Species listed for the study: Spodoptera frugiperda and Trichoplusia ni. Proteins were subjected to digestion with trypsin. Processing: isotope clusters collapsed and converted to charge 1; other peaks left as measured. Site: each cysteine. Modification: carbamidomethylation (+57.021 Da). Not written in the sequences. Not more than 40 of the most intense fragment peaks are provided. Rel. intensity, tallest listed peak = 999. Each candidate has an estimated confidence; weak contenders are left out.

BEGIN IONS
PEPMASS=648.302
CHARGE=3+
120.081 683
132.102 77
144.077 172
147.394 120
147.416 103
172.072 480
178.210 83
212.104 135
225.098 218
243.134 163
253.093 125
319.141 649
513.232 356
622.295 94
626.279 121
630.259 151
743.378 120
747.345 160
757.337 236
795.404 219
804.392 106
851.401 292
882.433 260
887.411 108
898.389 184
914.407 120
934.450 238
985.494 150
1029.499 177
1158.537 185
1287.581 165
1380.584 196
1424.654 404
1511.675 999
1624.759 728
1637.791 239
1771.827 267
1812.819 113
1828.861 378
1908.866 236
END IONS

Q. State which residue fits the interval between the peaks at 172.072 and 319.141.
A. Difference 147.069, in line with phenylalanine (F) (residue mass 147.068).

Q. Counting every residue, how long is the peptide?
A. The peptide is 17 residues long.

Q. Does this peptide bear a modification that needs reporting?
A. No, there is none to report.

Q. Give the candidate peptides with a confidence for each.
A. NGFISHEEFSGPKHDEL 99%

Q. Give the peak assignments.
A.
ion	m/z
imm(F)	120.081
y1	132.102
a2	144.077
b2	172.072
internal-SH	225.098
y2-H2O	243.134
internal-HD	253.093
b3	319.141
y4	513.232
y13-H2O²⁺	747.345
y7	795.404
y8	882.433
b8	914.407
y9	1029.499
y10	1158.537
y11	1287.581
y12	1424.654
y13	1511.675
y14	1624.759
y15	1771.827
y16	1828.861

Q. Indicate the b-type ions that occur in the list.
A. b2, b3 and b8.

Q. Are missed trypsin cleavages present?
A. The count is 1, after K13.

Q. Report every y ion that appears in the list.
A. y1, y4, y7, y8, y9, y10, y11, y12, y13, y14, y15 and y16.